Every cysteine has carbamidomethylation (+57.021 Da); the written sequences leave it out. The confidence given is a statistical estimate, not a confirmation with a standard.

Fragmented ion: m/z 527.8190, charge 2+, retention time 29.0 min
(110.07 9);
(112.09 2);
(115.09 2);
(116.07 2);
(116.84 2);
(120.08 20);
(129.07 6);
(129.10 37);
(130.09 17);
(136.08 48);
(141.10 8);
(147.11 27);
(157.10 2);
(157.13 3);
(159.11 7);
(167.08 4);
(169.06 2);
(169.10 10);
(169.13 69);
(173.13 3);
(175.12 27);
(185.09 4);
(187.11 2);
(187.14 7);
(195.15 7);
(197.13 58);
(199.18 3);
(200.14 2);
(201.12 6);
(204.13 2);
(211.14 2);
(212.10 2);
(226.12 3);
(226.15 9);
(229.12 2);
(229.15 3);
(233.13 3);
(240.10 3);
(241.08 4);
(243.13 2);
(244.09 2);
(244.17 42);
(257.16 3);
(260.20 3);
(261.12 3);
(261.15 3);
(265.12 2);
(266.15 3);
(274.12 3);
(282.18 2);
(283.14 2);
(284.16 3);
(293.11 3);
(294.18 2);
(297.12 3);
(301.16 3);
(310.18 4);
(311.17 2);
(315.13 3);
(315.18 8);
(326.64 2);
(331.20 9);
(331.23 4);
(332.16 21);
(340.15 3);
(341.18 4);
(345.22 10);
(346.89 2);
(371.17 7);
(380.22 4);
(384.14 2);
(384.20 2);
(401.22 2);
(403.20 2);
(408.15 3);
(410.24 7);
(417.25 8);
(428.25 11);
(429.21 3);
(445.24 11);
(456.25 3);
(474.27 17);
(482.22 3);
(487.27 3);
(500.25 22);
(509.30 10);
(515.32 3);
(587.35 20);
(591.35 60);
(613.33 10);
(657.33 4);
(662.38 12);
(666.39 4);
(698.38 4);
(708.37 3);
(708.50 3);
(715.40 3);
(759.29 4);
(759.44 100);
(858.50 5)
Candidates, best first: {"VPVPAPYAIK": 0.99}
Formula: C52H83N11O12
Calculated monoisotopic mass: 1053.6223 Da
Error: +1.1 ppm
Matched intensity: 58%
Bond coverage: 7 of 9
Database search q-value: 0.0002
Taxon: Apis mellifera
Residues whose order the peaks leave open: V1-P2, P6-Y7
Labelled peaks: [(147.11, "y1"), (260.20, "y2"), (331.23, "y3"), (591.35, "y5"), (662.38, "y6"), (759.44, "y7"), (380.22, "y7(2+)"), (858.50, "y8"), (197.13, "b2"), (129.10, "y1-H2O"), (130.09, "y1-NH3"), (169.13, "a2"), (141.10, "internal PA-CO"), (169.10, "internal PA"), (233.13, "internal PY-CO"), (261.12, "internal PY"), (266.15, "internal PAP"), (294.18, "internal PVP"), (332.16, "internal APY"), (403.20, "internal APYA"), (445.24, "internal PYAI"), (500.25, "internal PAPYA"), (613.33, "internal PAPYAI"), (136.08, "immonium Y")]

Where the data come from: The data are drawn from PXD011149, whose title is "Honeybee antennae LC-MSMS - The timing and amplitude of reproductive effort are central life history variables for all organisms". Source organism: Apis mellifera. Proteolysis was carried out with trypsin. Acquired on Q Exactive.